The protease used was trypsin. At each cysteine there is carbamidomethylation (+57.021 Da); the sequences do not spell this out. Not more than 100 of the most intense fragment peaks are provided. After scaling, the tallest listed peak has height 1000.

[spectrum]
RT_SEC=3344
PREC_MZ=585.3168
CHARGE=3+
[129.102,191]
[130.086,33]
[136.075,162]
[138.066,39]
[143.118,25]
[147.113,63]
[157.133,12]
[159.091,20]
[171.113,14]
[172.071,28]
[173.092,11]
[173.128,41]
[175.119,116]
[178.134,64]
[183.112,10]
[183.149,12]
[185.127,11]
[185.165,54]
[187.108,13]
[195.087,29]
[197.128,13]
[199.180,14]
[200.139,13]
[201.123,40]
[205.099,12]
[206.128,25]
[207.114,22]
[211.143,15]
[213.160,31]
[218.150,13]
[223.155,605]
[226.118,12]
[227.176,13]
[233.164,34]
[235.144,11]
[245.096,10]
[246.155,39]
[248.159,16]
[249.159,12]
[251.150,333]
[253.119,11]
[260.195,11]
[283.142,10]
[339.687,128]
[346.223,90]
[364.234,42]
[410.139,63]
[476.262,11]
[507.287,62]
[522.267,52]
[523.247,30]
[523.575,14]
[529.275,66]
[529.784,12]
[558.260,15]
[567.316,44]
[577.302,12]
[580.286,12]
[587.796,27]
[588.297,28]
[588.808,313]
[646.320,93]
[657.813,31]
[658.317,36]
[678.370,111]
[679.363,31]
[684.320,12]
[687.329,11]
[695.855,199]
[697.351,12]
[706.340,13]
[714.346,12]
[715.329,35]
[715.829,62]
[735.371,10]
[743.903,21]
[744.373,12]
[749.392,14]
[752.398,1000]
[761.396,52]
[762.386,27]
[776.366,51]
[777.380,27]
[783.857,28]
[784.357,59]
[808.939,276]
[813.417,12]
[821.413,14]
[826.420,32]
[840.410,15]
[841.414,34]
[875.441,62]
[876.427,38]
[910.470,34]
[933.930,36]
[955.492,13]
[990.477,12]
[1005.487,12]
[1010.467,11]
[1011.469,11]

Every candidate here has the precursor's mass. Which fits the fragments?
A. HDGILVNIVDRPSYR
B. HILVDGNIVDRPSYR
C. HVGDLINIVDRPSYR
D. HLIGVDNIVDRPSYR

B.

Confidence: very high, 99%
Matched peaks: 136.075 -> immonium Y | 172.071 -> int GN | 175.119 -> y1 | 185.165 -> int LV-CO | 199.180 -> int IL-CO | 213.160 -> int LV | 223.155 -> a2 | 227.176 -> int IL | 251.150 -> b2 | 339.687 -> y5(2+) | 346.223 -> b3-H2O | 364.234 -> b3 | 522.267 -> y4 | 529.784 -> b10-H2O(2+) | 588.808 -> y10(2+) | 646.320 -> y11(2+) | 678.370 -> y5 | 695.855 -> y12(2+) | 749.392 -> b7 | 752.398 -> y13(2+) | 776.366 -> y6-NH3 | 808.939 -> y14(2+) | 875.441 -> y7-NH3